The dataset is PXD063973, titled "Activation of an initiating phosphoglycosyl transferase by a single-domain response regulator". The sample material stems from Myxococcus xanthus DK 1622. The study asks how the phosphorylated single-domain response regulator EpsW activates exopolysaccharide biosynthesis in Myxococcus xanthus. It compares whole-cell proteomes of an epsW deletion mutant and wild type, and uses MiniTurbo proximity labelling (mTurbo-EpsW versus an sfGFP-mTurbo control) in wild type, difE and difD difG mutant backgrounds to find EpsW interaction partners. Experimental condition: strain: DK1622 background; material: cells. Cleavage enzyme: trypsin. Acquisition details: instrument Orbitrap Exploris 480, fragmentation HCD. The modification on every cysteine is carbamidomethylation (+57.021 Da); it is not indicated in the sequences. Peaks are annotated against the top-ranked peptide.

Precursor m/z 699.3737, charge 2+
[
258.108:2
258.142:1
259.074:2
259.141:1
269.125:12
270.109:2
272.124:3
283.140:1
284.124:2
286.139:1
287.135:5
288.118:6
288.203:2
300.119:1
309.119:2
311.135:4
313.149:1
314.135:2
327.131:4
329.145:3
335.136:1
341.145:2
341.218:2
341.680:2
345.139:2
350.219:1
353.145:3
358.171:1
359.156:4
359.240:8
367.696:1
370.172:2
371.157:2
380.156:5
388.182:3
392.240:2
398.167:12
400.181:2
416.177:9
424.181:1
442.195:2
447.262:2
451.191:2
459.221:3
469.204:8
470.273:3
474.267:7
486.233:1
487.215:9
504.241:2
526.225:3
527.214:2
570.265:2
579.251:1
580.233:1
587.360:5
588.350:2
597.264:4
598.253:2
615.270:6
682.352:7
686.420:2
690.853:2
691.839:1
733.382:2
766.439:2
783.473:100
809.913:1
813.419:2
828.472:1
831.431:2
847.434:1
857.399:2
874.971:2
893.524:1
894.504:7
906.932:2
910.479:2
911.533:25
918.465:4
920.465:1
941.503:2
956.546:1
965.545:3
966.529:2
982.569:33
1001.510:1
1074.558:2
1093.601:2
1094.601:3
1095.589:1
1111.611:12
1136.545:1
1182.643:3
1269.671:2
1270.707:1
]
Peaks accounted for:
288.20  y2
359.24  y3
474.27  y4
686.42  y6
783.47  y7
392.24  y7^2
911.53  y8
982.57  y9
1111.61  y10
1182.64  y11
1269.67  y12
287.14  b4
416.18  b5
487.22  b6
615.27  b7
766.44  y7-17
893.52  y8-18
894.50  y8-17
447.26  y8-18^2
965.55  y9-17
1093.60  y10-18
269.13  b4-18
398.17  b5-18
469.20  b6-18
597.26  b7-18
598.25  b7-17
259.14  a4
388.18  a5
459.22  a6
690.85  parent-17^2
270.11  internal SAE-18
272.12  internal AEA
288.12  internal SAE
311.14  internal EAQ-18
329.15  internal EAQ
359.16  internal ASAE
400.18  internal AEAQ
Top candidate: GASAEAQPVLDALR
Reliability: almost certain, 99%
Modified residues: none | Elemental formula: C59H100N18O21 | Calculated monoisotopic mass: 1396.7310 Da | Precursor mass error: +1.3 ppm | Explained intensity: 73% | Backbone bonds with an ion: 10 of 13 | Organism: Myxococcus xanthus | Precursor neutral mass: 1396.733 Da | Order not fixed by the main ion series: G1-A2, V9-L10, L13-R14